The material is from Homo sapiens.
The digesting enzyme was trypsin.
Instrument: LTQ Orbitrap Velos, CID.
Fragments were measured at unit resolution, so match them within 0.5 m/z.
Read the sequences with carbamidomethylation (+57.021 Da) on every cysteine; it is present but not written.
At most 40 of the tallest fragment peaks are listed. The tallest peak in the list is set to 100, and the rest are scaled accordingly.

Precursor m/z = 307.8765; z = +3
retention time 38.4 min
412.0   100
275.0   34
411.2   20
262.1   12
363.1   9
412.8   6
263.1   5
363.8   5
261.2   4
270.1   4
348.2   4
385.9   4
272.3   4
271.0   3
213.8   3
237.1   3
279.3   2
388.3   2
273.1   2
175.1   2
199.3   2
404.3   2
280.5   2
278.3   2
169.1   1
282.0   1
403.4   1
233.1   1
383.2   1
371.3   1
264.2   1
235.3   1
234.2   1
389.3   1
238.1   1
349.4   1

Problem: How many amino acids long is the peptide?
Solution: Peptide length = 8 residues.

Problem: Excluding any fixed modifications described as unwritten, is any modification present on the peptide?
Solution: Yes. Reportable: a SILAC label on K7 and a heavy SILAC label on R8.

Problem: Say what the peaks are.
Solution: y4^2 = 270.1 | y7^3 = 275.0 | y6^2 = 363.1 | y7^2 = 412.0

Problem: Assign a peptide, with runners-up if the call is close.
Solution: VPADLLK(+4)R(+6), 0.90

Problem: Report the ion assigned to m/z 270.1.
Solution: m/z 270.1 corresponds to y4^2, i.e. the last 4 residues (LLKR), charge 2+.

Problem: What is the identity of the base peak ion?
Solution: The signal at m/z 412.0 corresponds to y7^2, namely the last 7 residues (PADLLKR), charge 2+.

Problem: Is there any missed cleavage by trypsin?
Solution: Missed sites: 0.

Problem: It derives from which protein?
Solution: DNA-dependent protein kinase catalytic subunit (PRKDC, P78527), residues 3878 to 3885.